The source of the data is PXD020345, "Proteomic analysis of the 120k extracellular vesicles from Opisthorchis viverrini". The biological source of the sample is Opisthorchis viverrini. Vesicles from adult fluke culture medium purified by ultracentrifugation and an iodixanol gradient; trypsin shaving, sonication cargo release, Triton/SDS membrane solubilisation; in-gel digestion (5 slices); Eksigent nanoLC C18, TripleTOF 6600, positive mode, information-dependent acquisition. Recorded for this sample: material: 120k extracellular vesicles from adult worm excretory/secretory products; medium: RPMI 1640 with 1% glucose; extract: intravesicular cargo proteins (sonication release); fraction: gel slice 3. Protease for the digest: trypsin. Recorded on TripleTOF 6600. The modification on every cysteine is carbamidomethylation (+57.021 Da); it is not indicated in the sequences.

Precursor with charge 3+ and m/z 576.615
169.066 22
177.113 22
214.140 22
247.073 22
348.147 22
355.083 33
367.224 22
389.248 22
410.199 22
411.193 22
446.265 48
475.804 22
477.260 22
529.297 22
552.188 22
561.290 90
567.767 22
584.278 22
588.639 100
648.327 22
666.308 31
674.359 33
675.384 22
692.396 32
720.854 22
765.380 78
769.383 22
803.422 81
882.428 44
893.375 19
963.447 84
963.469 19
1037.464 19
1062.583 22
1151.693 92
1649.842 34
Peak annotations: 389.248 (y3); 446.265 (y4); 561.290 (y5); 584.278 (b10++); 666.308 (b6); 674.359 (y6); 765.380 (b7); 803.422 (y7); 963.447 (y8)
Possible peptides:
  AHLESQVCELDGTLR (confidence 99%)
Modified residues: only the fixed ones; Formula: C71H118N22O26S; Theoretical neutral mass: 1726.8308 Da; Intensity explained: 38%; Backbone bonds with an ion: 7 of 14; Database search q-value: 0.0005; Species: Opisthorchis viverrini; Precursor neutral mass: 1726.823 Da; Order not fixed by the main ion series: A1-Q6, T13-R15